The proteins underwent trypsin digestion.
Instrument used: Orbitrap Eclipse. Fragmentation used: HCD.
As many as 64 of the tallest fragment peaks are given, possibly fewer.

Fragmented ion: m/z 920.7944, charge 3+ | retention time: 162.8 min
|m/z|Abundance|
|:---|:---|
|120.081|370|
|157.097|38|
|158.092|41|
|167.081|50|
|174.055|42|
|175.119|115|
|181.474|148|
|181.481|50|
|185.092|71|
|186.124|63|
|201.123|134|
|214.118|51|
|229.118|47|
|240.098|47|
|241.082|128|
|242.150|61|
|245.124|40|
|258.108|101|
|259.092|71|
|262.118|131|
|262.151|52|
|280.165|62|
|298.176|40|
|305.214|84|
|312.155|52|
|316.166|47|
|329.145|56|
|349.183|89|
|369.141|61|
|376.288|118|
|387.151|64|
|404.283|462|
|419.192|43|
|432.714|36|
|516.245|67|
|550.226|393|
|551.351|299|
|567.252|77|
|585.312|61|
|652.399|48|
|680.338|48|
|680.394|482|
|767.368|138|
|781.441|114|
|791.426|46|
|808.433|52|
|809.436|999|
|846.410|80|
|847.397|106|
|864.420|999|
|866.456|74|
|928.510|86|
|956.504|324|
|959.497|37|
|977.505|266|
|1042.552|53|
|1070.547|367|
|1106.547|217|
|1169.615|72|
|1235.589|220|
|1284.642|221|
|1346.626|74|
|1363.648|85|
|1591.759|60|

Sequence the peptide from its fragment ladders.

The precursor appears at m/z 920.7944 with charge 3+; its neutral mass is 2759.361 Da.

y ions read from the C-terminal end; the starting point is water plus a proton (19.018):
y1 175.119: +156.101 = R
y2 262.151: +87.032 = S
y3 349.183: +87.032 = S
y ion 567.252: +218.069 = possibly A + M(+15.99), or M + S (order not shown)
y ion 680.338: +113.086 = L/I
y ion 767.368: +87.030 = S
y ion 864.420: +97.052 = P
y ion 977.505: +113.085 = L/I
y ion 1106.547: +129.042 = E
y ion 1235.589: +129.042 = E
y ion 1363.648: +128.059 = Q
y ion 1591.759: +228.111 = possibly D + L/I, or E + V, or M + P (order not shown)
From: last y ion; to: whole peptide (MH+); difference: 1168.61 = a gap (residues unknown)

The b series is read from the N-terminus and starts from a proton (1.007):
b1 404.283: +403.276 = V with the terminal +304.21
b2 551.351: +147.068 = F
b3 680.394: +129.043 = E
b4 809.436: +129.042 = E
b5 956.504: +147.068 = F
b6 1070.547: +114.043 = N
b7 1169.615: +99.068 = V
b8 1284.642: +115.027 = D

Across the two ladders, b 1284.642 to the complement of y 1363.648: 113.09 = L/I

What the steps support is (+304.21)-VFEEFNVDLQEELPSL<gap 218.069>SSR; they leave the rest open. L = Leu or Ile.

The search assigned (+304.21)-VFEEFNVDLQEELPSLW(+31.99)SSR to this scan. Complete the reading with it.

218.069 = W(+31.99) (calculated 218.069)
Total: 2759.361 Da calculated, 2759.361 Da from the precursor.

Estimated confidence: 90%
Fragment ions: imm(F) (120.081), PS-CO internal (157.097), y1-NH3 (158.092), PS-H2O internal (167.081), y1 (175.119), PS internal (185.092), NV-CO internal (186.124), SL internal (201.123), NV internal (214.118), DL internal (229.118), QE-H2O internal (240.098), EE-H2O internal (241.082), LQ internal (242.150), y2-NH3 (245.124), QE internal (258.108), EE internal (259.092), FN internal (262.118), y2 (262.151), LPS-H2O internal (280.165), LPS internal (298.176), intact tag (305.214), NVD internal (329.145), y3 (349.183), QEE-H2O internal (369.141), a1 (376.288), QEE internal (387.151), b1 (404.283), SLW(+31.99) internal (419.192), y7(2+) (432.714), PSLW(+31.99) internal (516.245), y4-NH3 (550.226), b2 (551.351), y4 (567.252), a3 (652.399), y5 (680.338), b3 (680.394), y6 (767.368), a4 (781.441), b4-H2O (791.426), b4 (809.436), y7-H2O (846.410), y7-NH3 (847.397), y7 (864.420), a5 (928.510), b5 (956.504), y8-H2O (959.497), y8 (977.505), a6 (1042.552), b6 (1070.547), y9 (1106.547), b7 (1169.615), y10 (1235.589), b8 (1284.642), y11-NH3 (1346.626), y11 (1363.648), y13 (1591.759)